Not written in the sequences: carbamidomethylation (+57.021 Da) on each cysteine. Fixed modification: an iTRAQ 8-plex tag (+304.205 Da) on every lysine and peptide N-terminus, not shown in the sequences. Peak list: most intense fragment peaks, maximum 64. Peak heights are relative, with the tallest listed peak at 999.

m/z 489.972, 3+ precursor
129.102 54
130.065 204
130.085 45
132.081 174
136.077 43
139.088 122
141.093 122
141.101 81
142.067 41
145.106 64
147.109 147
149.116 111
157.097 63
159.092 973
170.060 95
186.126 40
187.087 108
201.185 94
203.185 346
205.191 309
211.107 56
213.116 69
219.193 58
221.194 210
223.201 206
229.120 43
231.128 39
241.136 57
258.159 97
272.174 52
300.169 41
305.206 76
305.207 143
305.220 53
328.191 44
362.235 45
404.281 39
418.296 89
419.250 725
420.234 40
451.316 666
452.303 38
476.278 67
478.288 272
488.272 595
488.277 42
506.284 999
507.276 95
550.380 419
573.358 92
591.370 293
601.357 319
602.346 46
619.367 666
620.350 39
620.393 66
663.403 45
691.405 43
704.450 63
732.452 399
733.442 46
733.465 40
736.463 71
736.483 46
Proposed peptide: NSLLWVK [tentative, 40%]; else NSILWVK [tentative, 40%]; else NSLIWVK [speculative, 20%]
Precursor neutral mass: 1466.894 Da
Explained peaks under the best match:
  451.316 y1
  550.380 y2
  736.463 y3
  419.250 b1
  506.284 b2
  619.367 b3
  732.452 b4
  488.277 b2-H2O
  601.357 b3-H2O
  602.346 b3-NH3
  478.288 a2
  591.370 a3
  272.174 internal LW-CO
  300.169 internal LW
  159.092 imm(W)

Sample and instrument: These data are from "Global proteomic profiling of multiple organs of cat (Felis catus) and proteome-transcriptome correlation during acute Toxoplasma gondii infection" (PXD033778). Sample: Felis catus. The sample: time: 7 days post-infection. The protein sample was treated with trypsin for digestion. Acquisition instrument: TripleTOF 5600.